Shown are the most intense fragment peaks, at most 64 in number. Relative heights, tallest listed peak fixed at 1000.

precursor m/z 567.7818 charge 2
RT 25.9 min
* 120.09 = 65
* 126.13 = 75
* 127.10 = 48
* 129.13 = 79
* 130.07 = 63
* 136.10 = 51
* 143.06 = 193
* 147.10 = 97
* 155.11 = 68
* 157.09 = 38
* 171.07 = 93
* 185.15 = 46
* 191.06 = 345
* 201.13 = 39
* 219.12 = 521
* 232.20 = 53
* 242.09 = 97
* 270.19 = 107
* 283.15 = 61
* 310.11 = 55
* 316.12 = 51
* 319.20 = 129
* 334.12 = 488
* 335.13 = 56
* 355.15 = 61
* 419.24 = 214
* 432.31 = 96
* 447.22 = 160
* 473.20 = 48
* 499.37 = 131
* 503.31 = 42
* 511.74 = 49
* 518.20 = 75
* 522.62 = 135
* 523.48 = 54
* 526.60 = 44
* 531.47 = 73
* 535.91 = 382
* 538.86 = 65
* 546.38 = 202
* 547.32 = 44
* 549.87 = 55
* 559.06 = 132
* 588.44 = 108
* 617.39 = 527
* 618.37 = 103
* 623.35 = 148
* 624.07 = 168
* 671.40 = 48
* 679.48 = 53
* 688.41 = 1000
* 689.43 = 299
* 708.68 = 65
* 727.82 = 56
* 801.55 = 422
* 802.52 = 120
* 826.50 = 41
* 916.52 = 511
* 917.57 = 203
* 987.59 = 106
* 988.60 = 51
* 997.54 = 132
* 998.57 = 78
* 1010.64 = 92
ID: M[Oxidation]ADIAANLSGR
P(correct): 0.99
Mods: oxidation on M1; Chemical formula: C45H79N15O17S; Monoisotopic mass: 1133.5499 Da; Error: -0.8 ppm; Backbone bonds with an ion: 9 of 10; Species: Ruminiclostridium cellulolyticum; Order not shown by the fragments: G10-R11
Annotation: 120.09 is a1; 157.09 is y1-H2O; 191.06 is a2; 201.13 is b2-H2O; 219.12 is b2; 232.20 is y2; 316.12 is b3-H2O; 319.20 is y3; 334.12 is b3; 419.24 is a4; 432.31 is y4; 447.22 is b4; 518.20 is b5; 546.38 is y5; 547.32 is y5 isotope; 559.06 is p-H2O^2; 617.39 is y6; 618.37 is y6 isotope; 671.40 is y7-NH3; 688.41 is y7; 689.43 is y7 isotope; 801.55 is y8; 802.52 is y8 isotope; 916.52 is y9; 917.57 is y9 isotope; 987.59 is y10; 988.60 is y10 isotope

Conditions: The sample: organism: Ruminiclostridium cellulolyticum + Desulfovibrio vulgaris + Methanospirillum hungatei + Methanosaeta concilii; strain: H10 + Hildenborough + JF-1 + GP6; material: cells (quad-culture cell pellet); medium: modified VM medium with 10 g/L cellulose. enzyme=trypsin. Instrument used: LTQ Orbitrap Elite. Fragmentation used: HCD. MS2 resolution: low (0.5 m/z tolerance).